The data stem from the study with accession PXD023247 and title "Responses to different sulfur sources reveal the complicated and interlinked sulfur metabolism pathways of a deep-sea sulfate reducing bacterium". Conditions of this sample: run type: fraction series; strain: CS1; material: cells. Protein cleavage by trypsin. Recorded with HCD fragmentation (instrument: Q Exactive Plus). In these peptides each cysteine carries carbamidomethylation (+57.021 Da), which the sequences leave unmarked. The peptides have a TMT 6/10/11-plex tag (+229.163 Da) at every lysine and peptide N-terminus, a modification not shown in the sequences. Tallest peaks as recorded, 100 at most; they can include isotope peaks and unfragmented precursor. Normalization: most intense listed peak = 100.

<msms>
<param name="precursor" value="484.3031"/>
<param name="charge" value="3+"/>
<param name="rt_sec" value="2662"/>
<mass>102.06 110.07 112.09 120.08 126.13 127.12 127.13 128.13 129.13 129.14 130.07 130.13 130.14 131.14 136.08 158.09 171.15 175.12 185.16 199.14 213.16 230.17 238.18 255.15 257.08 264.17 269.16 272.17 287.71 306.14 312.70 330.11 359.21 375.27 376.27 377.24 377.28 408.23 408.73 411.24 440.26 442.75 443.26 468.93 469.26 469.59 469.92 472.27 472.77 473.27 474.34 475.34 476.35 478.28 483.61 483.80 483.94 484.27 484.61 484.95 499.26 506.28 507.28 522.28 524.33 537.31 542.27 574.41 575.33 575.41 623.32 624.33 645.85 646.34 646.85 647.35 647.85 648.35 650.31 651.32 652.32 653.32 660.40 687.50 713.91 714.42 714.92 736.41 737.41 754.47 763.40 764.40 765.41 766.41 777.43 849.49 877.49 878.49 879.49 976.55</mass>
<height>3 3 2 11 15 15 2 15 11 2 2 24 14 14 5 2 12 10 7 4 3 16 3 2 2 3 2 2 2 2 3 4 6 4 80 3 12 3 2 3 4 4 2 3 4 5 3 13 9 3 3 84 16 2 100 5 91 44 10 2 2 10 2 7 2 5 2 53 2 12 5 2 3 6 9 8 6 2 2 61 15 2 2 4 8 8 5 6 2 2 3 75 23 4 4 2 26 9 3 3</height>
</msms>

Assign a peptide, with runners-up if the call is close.
EYELIVVK
Confidence: secure, 99%
Runners-up: none

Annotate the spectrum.
475.34 y2+ | 376.27 y1+ | 764.40 b4+ | 651.32 b3+ | 574.41 y3+ | 877.49 b5+ | 130.13 tag reporter | 765.41 b4+ M+1 | 476.35 y2+ M+1 | 230.17 intact tag | 652.32 b3+ M+1 | 128.13 tag reporter | 127.12 tag reporter | 126.13 tag reporter | 130.14 tag reporter | 131.14 tag reporter | 171.15 int. VV-CO | 377.28 y1+ M+1 | 575.41 y3+ M+1 | 129.13 tag reporter | 878.49 b5+ M+1 | 522.28 b2+ | 185.16 int. IV-CO | 359.21 b1+ | 736.41 a4+ | 136.08 imm. Y | 623.32 a3+ | 687.50 y4+ | 199.14 int. VV | 766.41 b4+ M+2 | 102.06 imm. E | 213.16 int. IV | 238.18 y2++ | 976.55 b6+ | 879.49 b5+ M+2 | 653.32 b3+ M+2 | 849.49 a5+ | 624.33 a3+ M+1 | 129.14 tag reporter | 287.71 y3++ | 737.41 a4+ M+1 | 127.13 tag reporter

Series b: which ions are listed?
b1, b2, b3, b4, b5 and b6.

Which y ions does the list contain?
y1, y2, y3 and y4.

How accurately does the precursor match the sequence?
Calculation gives m/z 484.3022, hence an error of +1.8 ppm.

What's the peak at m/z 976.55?
Assignment for m/z 976.55: b6+, i.e. the first 6 residues (EYELIV), charge 1+.